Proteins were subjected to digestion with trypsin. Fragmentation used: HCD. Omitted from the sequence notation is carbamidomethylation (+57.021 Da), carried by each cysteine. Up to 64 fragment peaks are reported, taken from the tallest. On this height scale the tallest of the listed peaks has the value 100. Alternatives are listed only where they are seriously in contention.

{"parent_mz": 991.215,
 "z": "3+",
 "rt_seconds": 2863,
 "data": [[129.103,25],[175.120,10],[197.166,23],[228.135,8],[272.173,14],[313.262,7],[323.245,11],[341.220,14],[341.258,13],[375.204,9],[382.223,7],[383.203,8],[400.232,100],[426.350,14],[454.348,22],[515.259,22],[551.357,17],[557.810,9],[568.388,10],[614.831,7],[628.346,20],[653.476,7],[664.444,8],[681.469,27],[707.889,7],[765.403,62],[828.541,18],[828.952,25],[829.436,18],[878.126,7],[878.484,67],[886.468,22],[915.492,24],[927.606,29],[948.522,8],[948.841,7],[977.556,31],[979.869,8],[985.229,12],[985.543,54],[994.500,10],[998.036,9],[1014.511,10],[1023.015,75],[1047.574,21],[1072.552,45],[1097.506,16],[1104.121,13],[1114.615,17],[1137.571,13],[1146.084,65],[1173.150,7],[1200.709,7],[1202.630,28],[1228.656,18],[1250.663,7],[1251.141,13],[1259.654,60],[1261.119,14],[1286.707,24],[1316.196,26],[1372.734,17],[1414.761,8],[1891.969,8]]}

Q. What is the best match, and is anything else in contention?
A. KVLINLFVGTDDKNSVNHVIHIDQPR [0.99]

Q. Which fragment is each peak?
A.
175.120,y1
272.173,y2
400.232,y3
515.259,y4
628.346,y5
765.403,y6
383.203,y6++
878.484,y7
977.556,y8
1114.615,y9
557.810,y9++
1228.656,y10
614.831,y10++
1414.761,y12
707.889,y12++
828.952,y14++
886.468,y15++
994.500,y17++
1023.015,y18++
1072.552,y19++
1146.084,y20++
1202.630,y21++
1259.654,y22++
1316.196,y23++
1372.734,y24++
915.492,y24+++
341.258,b3
568.388,b5
681.469,b6
828.541,b7
927.606,b8
1200.709,b11
998.036,b18++
1047.574,b19++
1104.121,b20++
1286.707,b23++
382.223,y3-H2O
1014.511,y18-NH3++
1137.571,y20-NH3++
1251.141,y22-NH3++
323.245,b3-H2O
551.357,b5-NH3
664.444,b6-NH3
313.262,a3
653.476,a6
985.543,precursor-NH3+++
228.135,int IN
341.220,int LIN
375.204,int NLF